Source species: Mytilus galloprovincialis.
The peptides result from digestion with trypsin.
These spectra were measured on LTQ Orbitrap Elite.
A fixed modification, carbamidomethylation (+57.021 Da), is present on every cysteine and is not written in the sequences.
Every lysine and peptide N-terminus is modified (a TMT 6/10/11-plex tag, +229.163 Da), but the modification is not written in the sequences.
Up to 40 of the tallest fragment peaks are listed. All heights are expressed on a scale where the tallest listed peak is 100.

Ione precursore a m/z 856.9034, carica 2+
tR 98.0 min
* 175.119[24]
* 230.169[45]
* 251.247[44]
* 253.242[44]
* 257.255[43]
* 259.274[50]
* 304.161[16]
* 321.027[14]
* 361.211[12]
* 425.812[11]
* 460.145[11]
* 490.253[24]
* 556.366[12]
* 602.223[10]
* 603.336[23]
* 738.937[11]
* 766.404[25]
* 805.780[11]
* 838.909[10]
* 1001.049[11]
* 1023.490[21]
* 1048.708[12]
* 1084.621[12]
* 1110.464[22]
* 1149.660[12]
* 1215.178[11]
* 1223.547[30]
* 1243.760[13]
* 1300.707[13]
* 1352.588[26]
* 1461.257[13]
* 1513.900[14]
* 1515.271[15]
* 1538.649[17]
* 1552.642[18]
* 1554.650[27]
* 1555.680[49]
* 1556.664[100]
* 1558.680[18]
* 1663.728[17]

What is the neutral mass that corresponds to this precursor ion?
Using (m/z − 1.00728) × 2, the mass is 1711.792 Da.

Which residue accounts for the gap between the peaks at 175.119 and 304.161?
gap=129.042; residue=glutamate (E); residue mass=129.043

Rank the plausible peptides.
MELYQEEQEER (99%)

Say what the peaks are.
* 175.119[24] y1
* 230.169[45] intact tag
* 251.247[44] unassigned
* 253.242[44] unassigned
* 257.255[43] unassigned
* 259.274[50] unassigned
* 304.161[16] y2
* 321.027[14] unassigned
* 361.211[12] b1
* 425.812[11] unassigned
* 460.145[11] unassigned
* 490.253[24] b2
* 556.366[12] unassigned
* 602.223[10] unassigned
* 603.336[23] b3
* 738.937[11] unassigned
* 766.404[25] b4
* 805.780[11] unassigned
* 838.909[10] unassigned
* 1001.049[11] unassigned
* 1023.490[21] b6
* 1048.708[12] unassigned
* 1084.621[12] unassigned
* 1110.464[22] y8
* 1149.660[12] unassigned
* 1215.178[11] unassigned
* 1223.547[30] y9
* 1243.760[13] unassigned
* 1300.707[13] unassigned
* 1352.588[26] y10
* 1461.257[13] unassigned
* 1513.900[14] unassigned
* 1515.271[15] unassigned
* 1538.649[17] unassigned
* 1552.642[18] unassigned
* 1554.650[27] unassigned
* 1555.680[49] unassigned
* 1556.664[100] unassigned
* 1558.680[18] unassigned
* 1663.728[17] unassigned

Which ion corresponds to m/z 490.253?
The ion observed at m/z 490.253 is b2. It represents the first 2 residues (ME), charge 1+.

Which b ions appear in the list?
b1, b2, b3, b4 and b6.

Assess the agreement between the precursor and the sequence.
Calculation gives m/z 856.9036, hence an error of -0.2 ppm.